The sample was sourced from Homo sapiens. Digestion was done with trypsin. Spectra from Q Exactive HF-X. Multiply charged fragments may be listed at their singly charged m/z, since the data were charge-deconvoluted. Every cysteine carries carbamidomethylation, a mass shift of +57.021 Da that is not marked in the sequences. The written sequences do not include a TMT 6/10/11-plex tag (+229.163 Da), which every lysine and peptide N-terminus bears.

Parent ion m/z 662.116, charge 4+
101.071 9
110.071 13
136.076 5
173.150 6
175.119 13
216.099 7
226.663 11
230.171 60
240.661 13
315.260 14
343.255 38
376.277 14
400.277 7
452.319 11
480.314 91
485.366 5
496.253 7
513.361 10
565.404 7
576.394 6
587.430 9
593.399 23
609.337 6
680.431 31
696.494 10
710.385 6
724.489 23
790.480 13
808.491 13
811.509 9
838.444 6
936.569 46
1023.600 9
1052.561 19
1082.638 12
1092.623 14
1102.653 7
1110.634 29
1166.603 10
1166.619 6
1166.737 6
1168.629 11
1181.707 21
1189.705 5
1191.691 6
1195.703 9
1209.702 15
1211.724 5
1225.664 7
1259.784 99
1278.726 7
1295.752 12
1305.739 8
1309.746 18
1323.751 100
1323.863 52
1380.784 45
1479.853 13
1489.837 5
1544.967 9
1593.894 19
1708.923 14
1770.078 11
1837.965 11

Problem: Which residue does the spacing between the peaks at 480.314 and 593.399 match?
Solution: Gap: 113.085 | Match: leucine or isoleucine (L/I) | Residue mass: 113.084

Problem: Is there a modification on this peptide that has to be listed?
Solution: No, none to report.

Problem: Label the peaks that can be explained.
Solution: imm Q (101.071), imm H (110.071), imm Y (136.076), y1+ (175.119), internal-SQ (216.099), intact tag (230.171), b2++ (240.661), a1+ (315.260), b1+ (343.255), a2+ (452.319), b2+ (480.314), y4+ (496.253), a3+ (565.404), b3+ (593.399), y5+ (609.337), b4+ (680.431), y6+ (710.385), b5-H2O+ (790.480), b5+ (808.491), y7+ (838.444), b7+ (1052.561), b8+ (1166.603), y8+ (1195.703), y9+ (1309.746), y10+ (1380.784), y11+ (1479.853), y12+ (1593.894), y13+ (1708.923), y14+ (1837.965)

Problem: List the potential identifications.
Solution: IHISQEDNVANKQTLASYR
Conf.: 99%
Competing matches: none in contention

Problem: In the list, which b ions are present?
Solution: b1, b2, b3, b4, b5, b7 and b8.

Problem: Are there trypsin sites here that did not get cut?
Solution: 1; cleavage was missed after K12.